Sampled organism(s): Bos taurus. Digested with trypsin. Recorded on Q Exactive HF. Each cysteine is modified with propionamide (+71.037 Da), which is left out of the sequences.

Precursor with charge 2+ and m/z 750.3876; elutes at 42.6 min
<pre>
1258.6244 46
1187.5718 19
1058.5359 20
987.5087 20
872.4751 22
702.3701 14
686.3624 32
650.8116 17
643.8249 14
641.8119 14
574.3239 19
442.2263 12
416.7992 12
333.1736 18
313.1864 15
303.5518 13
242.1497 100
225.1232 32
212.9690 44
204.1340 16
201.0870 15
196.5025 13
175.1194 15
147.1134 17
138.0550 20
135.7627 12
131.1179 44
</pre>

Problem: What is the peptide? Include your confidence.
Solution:
  LQAEADGLQIQEGK, high, 99%

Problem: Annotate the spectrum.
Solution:
- y1, 147.1134
- internal-AE, 201.0870
- y2, 204.1340
- b2-NH3, 225.1232
- b2, 242.1497
- b3, 313.1864
- y3, 333.1736
- b4, 442.2263
- y5, 574.3239
- y6, 702.3701
- y8, 872.4751
- y9, 987.5087
- y10, 1058.5359
- y11, 1187.5718
- y12, 1258.6244

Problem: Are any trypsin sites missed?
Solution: It has none.

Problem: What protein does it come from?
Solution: Golgin A3 (GOLGA3, A0AAA9SFD3), residues 1222 to 1235.

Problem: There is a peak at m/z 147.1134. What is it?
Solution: The ion at m/z 147.1134 is y1, corresponding to the last residue (K), charge 1+.